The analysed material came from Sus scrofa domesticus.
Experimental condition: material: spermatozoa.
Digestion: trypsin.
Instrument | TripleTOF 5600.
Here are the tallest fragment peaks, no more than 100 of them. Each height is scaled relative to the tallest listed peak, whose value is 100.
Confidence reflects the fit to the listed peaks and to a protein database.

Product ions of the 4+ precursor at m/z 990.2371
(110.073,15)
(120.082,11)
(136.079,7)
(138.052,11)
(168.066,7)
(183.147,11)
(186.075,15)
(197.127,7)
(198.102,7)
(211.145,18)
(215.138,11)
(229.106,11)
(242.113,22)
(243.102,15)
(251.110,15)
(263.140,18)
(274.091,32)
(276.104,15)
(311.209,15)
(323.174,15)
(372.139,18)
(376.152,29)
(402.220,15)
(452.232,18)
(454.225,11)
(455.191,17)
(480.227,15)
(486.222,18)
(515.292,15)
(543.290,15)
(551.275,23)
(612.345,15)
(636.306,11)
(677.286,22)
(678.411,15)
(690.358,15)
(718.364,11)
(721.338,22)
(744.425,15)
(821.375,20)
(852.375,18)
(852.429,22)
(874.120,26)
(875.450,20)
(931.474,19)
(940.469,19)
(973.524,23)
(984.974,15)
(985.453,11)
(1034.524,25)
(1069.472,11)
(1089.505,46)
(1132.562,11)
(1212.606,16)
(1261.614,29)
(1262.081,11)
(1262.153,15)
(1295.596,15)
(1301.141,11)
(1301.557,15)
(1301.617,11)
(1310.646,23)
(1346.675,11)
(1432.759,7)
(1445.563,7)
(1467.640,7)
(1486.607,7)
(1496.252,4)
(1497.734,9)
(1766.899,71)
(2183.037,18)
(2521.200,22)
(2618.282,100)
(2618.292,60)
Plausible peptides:
1) DYPLFGGAFSATLPPGAIDVSDLRPVPDNQEVFC[Carbamidomethyl]HR (0.90)
Molecular formula: C178H265N47O54S | Calculated monoisotopic mass: 3956.9156 Da | Mass error: +0.9 ppm | Share of listed intensity explained: 34% | Backbone bonds with an ion: 12 of 35 | Source protein: Ran guanine nucleotide release factor (RANGRF, A0A287AY47) | Organism: Sus scrofa | Observed mass: 3956.919 Da | Stretches of unproven order: D1-P3, L4-F5, G6-A8, F9-L13, G16-I18, S21-D22, L23-V26, P27-D28, N29-R36
Marked peaks:
* 1089.505 = y8
* 1301.557 = y10
* 1766.899 = y14
* 984.974 = y16^2+
* 1034.524 = y17^2+
* 2183.037 = y18
* 1212.606 = y21^2+
* 2521.200 = y22
* 2618.282 = y23
* 376.152 = b3
* 636.306 = b5
* 821.375 = b8
* 455.191 = y3-17
* 1301.141 = y23-17^2+
* 323.174 = int. PPGA
* 110.073 = immonium H
* 120.082 = immonium F
* 136.079 = immonium Y